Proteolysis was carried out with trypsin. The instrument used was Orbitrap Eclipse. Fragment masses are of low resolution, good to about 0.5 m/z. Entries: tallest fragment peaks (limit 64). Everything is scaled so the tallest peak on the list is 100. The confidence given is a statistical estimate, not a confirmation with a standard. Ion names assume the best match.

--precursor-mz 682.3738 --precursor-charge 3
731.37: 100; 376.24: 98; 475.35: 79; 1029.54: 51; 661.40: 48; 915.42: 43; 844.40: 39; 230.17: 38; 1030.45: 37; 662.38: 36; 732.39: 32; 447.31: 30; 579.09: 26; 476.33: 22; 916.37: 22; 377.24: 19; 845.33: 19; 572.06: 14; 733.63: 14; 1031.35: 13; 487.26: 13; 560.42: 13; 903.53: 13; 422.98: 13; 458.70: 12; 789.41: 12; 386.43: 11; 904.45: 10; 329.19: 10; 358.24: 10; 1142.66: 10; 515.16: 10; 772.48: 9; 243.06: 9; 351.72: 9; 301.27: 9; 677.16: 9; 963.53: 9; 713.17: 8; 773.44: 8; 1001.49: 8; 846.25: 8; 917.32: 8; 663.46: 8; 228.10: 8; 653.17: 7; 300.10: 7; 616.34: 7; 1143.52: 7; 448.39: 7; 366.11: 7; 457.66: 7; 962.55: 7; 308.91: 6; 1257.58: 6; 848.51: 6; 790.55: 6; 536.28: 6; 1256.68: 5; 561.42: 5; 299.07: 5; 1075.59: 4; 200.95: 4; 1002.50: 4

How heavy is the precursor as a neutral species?
2044.100 Da; that is (m/z − 1.00728) times 3.

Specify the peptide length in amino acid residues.
Residues: 13.

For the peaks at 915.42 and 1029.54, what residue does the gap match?
They sit 114.12 apart, and that matches asparagine (N) (residue mass 114.04).

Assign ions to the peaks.
376.24 = y1+ | 475.35 = y2+ | 661.40 = y3+ | 789.41 = y4+ | 903.53 = y5+ | 358.24 = b1+ | 487.26 = b2+ | 616.34 = b3+ | 731.37 = b4+ | 915.42 = b6+ | 458.70 = b6++ | 1029.54 = b7+ | 515.16 = b7++ | 1142.66 = b8+ | 572.06 = b8++ | 1256.68 = b9+ | 772.48 = y4-NH3+ | 844.40 = b5+ or y12++ | 377.24 = y1+ isotope | 476.33 = y2+ isotope | 732.39 = b4+ isotope | 790.55 = y4+ isotope | 916.37 = b6+ isotope | 1030.45 = b7+ isotope | 1143.52 = b8+ isotope

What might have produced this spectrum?
[TMT6plex]-QEEDLANINQWVK[TMT6plex]
How sure: confident